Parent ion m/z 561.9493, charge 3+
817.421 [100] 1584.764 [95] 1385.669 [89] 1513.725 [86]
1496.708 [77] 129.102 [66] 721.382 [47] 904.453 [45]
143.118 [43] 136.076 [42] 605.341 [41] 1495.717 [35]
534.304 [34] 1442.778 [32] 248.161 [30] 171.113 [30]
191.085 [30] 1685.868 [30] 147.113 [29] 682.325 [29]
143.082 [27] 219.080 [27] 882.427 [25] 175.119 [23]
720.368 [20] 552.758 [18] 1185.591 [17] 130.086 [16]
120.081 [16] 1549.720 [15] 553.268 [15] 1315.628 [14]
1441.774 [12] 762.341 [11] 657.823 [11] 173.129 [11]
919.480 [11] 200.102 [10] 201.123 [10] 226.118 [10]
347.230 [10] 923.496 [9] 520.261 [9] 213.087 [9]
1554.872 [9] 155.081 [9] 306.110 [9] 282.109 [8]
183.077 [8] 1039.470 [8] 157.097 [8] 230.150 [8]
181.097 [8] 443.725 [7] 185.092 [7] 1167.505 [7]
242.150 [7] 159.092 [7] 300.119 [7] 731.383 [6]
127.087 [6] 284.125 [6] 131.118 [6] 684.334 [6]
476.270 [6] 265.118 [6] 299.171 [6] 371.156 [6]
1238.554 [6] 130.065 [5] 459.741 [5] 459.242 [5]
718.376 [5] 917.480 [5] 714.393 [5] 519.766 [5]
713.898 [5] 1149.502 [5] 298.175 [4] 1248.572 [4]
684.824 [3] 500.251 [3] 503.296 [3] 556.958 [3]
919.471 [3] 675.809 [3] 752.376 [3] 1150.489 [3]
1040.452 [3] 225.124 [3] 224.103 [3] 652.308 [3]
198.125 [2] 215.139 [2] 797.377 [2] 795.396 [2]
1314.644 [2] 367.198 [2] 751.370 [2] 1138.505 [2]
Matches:
1. VAQAEFDRQYEVTK: very high, 99%
Chemical formula: C74H114N20O25 | Error: -0.2 ppm | Intensity explained: 47% | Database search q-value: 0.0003 | Protein: Endophilin-B1 (NEMVEDRAFT_v1g169360, A7SDK8) | Protein's organism: Nematostella vectensis | Observed mass: 1682.826 Da
Ion assignments:
mz,ion
120.081,Imm-F
129.102,y1-H2O
130.086,y1-NH3
136.076,Imm-Y
143.118,a2
147.113,y1
171.113,b2
173.129,internal-VT-CO
200.102,internal-AQ
201.123,internal-VT
230.150,y2-H2O
248.161,y2
299.171,b3
347.230,y3
459.242,y4-NH3
476.270,y4
519.766,y8++
657.823,y10++
684.334,y11-H2O++
684.824,y11-NH3++
923.496,y7
1185.591,y9
1314.644,y10
1385.669,y11
1495.717,y12-H2O
1496.708,y12-NH3
1513.725,y12
1584.764,y13

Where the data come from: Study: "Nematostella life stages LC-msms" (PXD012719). Sample from Nematostella vectensis. Digestion protease: trypsin. The experiment used Q Exactive as its mass spectrometer. Processing: isotope clusters collapsed and converted to charge 1; other peaks left as measured.